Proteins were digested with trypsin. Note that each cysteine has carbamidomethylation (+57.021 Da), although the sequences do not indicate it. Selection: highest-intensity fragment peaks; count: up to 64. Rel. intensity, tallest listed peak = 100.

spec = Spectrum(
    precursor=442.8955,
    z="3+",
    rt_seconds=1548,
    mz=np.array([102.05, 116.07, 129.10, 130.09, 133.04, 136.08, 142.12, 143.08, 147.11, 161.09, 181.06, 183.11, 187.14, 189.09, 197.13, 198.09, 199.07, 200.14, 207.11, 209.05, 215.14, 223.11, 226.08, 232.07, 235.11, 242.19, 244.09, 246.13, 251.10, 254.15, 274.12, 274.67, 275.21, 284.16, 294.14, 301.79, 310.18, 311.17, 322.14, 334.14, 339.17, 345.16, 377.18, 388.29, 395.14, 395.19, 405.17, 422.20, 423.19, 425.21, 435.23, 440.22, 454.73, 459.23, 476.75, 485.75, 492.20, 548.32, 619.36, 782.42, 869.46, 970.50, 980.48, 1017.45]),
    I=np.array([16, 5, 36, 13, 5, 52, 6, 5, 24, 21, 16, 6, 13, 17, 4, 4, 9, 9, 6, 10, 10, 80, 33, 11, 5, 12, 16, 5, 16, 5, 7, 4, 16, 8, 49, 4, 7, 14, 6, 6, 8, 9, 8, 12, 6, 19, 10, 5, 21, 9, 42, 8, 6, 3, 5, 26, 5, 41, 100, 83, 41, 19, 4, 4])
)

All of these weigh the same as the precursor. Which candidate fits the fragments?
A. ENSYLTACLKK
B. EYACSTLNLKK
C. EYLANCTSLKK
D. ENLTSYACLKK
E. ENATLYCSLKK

Answer: D, ENLTSYACLKK.

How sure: 99%
Peaks accounted for: 102.05 a1; 129.10 y1-H2O; 130.09 y1-NH3; 133.04 immonium C(cam); 136.08 immonium Y; 147.11 y1; 161.09 int. TS-CO; 187.14 int. LT-CO; 189.09 int. TS; 197.13 int. LT-H2O; 207.11 int. YA-CO; 215.14 int. LT; 223.11 int. SY-CO; 226.08 b2-H2O; 232.07 int. AC; 235.11 int. YA; 242.19 int. LK; 244.09 b2; 246.13 int. CL-CO; 251.10 int. SY; 274.12 int. CL; 274.67 y4++; 275.21 y2; 310.18 y5++; 322.14 int. SYA; 339.17 b3-H2O; 345.16 int. ACL; 388.29 y3; 395.14 int. YAC; 423.19 int. TSYA; 435.23 y7++; 440.22 b4-H2O; 476.75 y8-H2O++; 485.75 y8++; 548.32 y4; 619.36 y5; 782.42 y6; 869.46 y7; 970.50 y8